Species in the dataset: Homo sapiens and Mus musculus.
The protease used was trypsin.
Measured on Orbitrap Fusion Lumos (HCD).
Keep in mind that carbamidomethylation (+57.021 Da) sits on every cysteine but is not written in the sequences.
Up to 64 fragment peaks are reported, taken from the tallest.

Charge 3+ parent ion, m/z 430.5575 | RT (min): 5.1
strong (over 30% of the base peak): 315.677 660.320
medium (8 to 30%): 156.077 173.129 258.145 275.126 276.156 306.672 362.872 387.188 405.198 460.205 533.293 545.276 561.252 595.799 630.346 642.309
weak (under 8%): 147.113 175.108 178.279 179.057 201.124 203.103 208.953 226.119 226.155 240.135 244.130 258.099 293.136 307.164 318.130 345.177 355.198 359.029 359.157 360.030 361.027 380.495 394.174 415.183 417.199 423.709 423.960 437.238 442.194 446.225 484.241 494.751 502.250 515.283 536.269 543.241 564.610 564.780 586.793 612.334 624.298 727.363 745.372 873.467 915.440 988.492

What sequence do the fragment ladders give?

The precursor at m/z 430.5575, charge 3+, has a neutral mass of 1288.651 Da.

y series, C-terminal end first, starting from the mass of water plus a proton (19.018):
y1 147.113: +128.095 = K
y2 276.156: +129.043 = E
y3 405.198: +129.042 = E
y4 533.293: +128.095 = K
y5 630.346: +97.053 = P
y6 745.372: +115.026 = D
y7 873.467: +128.095 = K
y8 988.492: +115.025 = D
Spacing between the final y ion and MH+: 301.17 = a stretch of undetermined residues

The b ladder begins at 1.007 (a proton) and is read from the N-terminus:
b2 201.124: +200.117 = a gap that could be L/I + S, or T + V
b4 417.199: +216.075 = a gap that could be D + T, or E + S
b6 660.320: +243.121 = a gap that could be D + K, or R + S

From b 201.124, y 988.492 and the neutral mass: 101.05 = T

Putting the steps together: [200.117 Da]TDKDPKEEK. This is not a full sequence.

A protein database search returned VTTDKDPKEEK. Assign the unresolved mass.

The gap of 200.117 is VT, calculated 200.116.
Its calculated mass is 1288.651 Da, and the precursor gives 1288.651.

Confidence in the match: high
Peak assignments:
mz,ion
147.11,y1
276.16,y2
405.20,y3
203.10,y3^2+
533.29,y4
630.35,y5
315.68,y5^2+
745.37,y6
873.47,y7
437.24,y7^2+
988.49,y8
494.75,y8^2+
545.28,y9^2+
595.80,y10^2+
201.12,b2
417.20,b4
660.32,b6
258.15,y2-H2O
387.19,y3-H2O
515.28,y4-H2O
612.33,y5-H2O
306.67,y5-H2O^2+
307.16,y5-NH3^2+
727.36,y6-H2O
536.27,y9-H2O^2+
586.79,y10-H2O^2+
642.31,b6-H2O
173.13,a2
226.16,internal-PK
244.13,internal-DK
318.13,internal-TTD
345.18,internal-TDK
355.20,internal-PKE
359.16,internal-DKD
446.23,internal-TTDK
460.21,internal-TDKD
484.24,internal-PKEE